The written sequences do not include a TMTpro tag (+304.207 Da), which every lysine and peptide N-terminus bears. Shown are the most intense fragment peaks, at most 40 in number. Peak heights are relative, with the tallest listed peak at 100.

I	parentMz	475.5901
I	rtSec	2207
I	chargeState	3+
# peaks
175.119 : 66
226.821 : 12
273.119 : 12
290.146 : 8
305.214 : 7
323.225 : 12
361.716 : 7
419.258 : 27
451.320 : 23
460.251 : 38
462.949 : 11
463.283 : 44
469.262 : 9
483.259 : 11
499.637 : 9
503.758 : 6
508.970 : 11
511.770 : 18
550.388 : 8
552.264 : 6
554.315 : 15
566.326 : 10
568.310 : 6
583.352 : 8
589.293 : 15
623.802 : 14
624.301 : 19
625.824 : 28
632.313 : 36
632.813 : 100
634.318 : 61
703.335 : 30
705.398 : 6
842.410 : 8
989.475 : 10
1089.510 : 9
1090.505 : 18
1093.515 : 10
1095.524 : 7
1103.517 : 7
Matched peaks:
  175.119 y1
  273.119 y2-NH3
  290.146 y2
  305.214 tag ion
  361.716 b3++
  419.258 b1
  460.251 y4
  483.259 b5++
  503.758 y8++
  511.770 b6++
  566.326 b2
  568.310 b7++
  589.293 y5
  625.824 b8++
  703.335 y6
  705.398 b3-NH3
  842.410 y7-NH3
  989.475 y8-NH3
ID: NFRNEGIDR, probability 99%
Mods: only the fixed ones; Molecular formula: C54[13C]7H98N18[15N]2O19; Mass error: -0.6 ppm; Cleavages seen: 8 of 8; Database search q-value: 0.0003; Protein's organism: Bdellovibrio bacteriovorus; Precursor neutral mass: 1423.748 Da

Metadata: The specimen is from Bdellovibrio bacteriovorus HD100. Experimental condition: strain: HD100 and K-12 MG1655; material: cell pellet; genotype: wild type; medium: Ca/HEPES buffer. The digest was prepared with trypsin. The mass spectrometer used for acquisition was Orbitrap Fusion Lumos.